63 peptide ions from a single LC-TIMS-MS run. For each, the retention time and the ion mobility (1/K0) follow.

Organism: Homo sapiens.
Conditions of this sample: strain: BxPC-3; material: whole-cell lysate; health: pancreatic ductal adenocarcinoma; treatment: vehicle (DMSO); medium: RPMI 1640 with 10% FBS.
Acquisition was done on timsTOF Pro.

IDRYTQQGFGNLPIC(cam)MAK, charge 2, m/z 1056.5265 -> 1/K0 1.161, RT 35.8 min
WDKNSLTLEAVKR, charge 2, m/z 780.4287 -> 1/K0 1.039, RT 25.2 min
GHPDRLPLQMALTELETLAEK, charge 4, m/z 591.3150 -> 1/K0 0.766, RT 54.8 min
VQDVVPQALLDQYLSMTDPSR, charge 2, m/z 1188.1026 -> 1/K0 1.240, RT 55.3 min
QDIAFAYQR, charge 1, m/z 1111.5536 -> 1/K0 1.419, RT 26.5 min
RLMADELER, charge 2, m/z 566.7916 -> 1/K0 0.869, RT 20.0 min
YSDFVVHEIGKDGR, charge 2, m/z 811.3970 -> 1/K0 1.071, RT 23.7 min
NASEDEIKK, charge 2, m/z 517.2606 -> 1/K0 0.816, RT 10.4 min
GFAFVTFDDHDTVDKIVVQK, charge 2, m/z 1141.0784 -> 1/K0 1.249, RT 40.4 min
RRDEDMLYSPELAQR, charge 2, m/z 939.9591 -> 1/K0 1.073, RT 25.3 min
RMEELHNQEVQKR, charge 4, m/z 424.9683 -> 1/K0 0.730, RT 11.1 min
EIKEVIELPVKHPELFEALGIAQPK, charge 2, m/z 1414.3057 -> 1/K0 1.378, RT 44.8 min
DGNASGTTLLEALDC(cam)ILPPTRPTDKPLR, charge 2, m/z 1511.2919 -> 1/K0 1.394, RT 51.2 min
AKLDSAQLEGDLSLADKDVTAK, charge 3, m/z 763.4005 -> 1/K0 0.988, RT 33.5 min
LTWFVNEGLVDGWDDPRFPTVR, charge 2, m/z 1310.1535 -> 1/K0 1.363, RT 52.0 min
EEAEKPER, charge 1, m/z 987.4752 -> 1/K0 1.331, RT 8.7 min
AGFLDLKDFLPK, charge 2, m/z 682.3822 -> 1/K0 1.000, RT 48.8 min
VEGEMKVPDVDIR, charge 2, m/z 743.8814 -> 1/K0 0.987, RT 29.6 min
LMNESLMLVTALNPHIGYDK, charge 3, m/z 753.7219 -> 1/K0 1.006, RT 47.4 min
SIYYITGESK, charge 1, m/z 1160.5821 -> 1/K0 1.068, RT 26.2 min
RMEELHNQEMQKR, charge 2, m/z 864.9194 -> 1/K0 1.074, RT 11.4 min
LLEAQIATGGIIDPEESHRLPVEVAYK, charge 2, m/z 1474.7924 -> 1/K0 1.389, RT 40.6 min
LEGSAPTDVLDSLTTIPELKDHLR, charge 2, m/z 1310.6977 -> 1/K0 1.347, RT 47.2 min
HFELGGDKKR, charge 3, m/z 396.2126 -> 1/K0 0.729, RT 10.6 min
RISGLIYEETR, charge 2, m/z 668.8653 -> 1/K0 0.937, RT 24.0 min
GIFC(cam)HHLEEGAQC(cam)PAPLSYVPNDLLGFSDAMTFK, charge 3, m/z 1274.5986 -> 1/K0 1.078, RT 51.8 min
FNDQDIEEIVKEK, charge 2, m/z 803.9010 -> 1/K0 1.069, RT 33.1 min
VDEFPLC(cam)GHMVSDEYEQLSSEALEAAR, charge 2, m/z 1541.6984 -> 1/K0 1.365, RT 48.5 min
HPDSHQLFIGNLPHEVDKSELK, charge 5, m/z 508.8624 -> 1/K0 0.825, RT 28.7 min
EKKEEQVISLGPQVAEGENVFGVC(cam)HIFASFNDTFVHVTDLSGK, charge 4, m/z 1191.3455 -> 1/K0 1.161, RT 53.8 min
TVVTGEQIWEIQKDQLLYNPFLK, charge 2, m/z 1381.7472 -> 1/K0 1.400, RT 51.0 min
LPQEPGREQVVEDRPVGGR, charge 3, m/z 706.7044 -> 1/K0 0.901, RT 19.6 min
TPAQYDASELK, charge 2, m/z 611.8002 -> 1/K0 0.880, RT 20.4 min
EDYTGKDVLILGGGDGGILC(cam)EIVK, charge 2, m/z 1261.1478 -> 1/K0 1.272, RT 49.7 min
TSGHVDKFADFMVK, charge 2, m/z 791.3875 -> 1/K0 1.042, RT 27.0 min
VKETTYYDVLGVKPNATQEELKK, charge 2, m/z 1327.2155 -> 1/K0 1.298, RT 27.8 min
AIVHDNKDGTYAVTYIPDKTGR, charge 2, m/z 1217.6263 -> 1/K0 1.224, RT 23.1 min
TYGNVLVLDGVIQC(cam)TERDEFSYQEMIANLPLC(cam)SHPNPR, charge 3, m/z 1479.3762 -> 1/K0 1.388, RT 56.4 min
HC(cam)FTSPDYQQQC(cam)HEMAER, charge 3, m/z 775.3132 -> 1/K0 0.868, RT 19.1 min
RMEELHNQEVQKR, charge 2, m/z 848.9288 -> 1/K0 1.051, RT 11.1 min
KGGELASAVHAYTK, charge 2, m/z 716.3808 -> 1/K0 0.970, RT 18.0 min
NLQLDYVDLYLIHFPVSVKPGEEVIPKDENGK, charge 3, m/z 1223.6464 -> 1/K0 1.160, RT 50.0 min
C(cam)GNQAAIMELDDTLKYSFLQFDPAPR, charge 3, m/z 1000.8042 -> 1/K0 1.016, RT 55.1 min
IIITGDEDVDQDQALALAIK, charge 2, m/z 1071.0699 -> 1/K0 1.187, RT 43.9 min
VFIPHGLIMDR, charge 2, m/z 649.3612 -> 1/K0 0.926, RT 34.5 min
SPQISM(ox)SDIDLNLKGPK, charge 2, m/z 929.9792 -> 1/K0 1.149, RT 30.1 min
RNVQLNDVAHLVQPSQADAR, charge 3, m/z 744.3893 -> 1/K0 0.921, RT 29.2 min
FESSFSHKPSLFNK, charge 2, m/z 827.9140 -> 1/K0 1.047, RT 24.8 min
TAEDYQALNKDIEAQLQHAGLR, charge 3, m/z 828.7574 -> 1/K0 1.034, RT 39.7 min
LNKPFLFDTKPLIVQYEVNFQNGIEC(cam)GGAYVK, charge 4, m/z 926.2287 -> 1/K0 0.947, RT 49.6 min
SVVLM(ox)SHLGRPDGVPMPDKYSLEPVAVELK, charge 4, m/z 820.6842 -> 1/K0 1.056, RT 38.8 min
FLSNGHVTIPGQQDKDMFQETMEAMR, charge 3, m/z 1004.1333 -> 1/K0 1.026, RT 39.8 min
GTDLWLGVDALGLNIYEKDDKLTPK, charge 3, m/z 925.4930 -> 1/K0 1.111, RT 49.1 min
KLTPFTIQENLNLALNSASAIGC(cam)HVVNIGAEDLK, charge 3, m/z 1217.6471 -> 1/K0 1.159, RT 56.6 min
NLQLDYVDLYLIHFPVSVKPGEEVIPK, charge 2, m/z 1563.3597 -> 1/K0 1.406, RT 53.4 min
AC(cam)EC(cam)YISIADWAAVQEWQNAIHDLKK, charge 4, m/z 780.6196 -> 1/K0 0.949, RT 51.6 min
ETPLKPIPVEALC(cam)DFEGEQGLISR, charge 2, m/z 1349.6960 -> 1/K0 1.308, RT 47.7 min
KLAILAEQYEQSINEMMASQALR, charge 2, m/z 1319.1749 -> 1/K0 1.308, RT 48.4 min
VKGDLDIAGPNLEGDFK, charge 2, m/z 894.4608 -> 1/K0 1.079, RT 34.6 min
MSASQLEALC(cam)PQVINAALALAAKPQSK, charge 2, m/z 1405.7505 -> 1/K0 1.362, RT 51.8 min
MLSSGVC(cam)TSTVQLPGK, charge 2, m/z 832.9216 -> 1/K0 1.030, RT 30.5 min
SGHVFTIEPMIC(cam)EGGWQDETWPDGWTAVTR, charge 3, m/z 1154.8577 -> 1/K0 1.038, RT 50.9 min
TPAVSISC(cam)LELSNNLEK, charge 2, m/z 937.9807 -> 1/K0 1.105, RT 39.5 min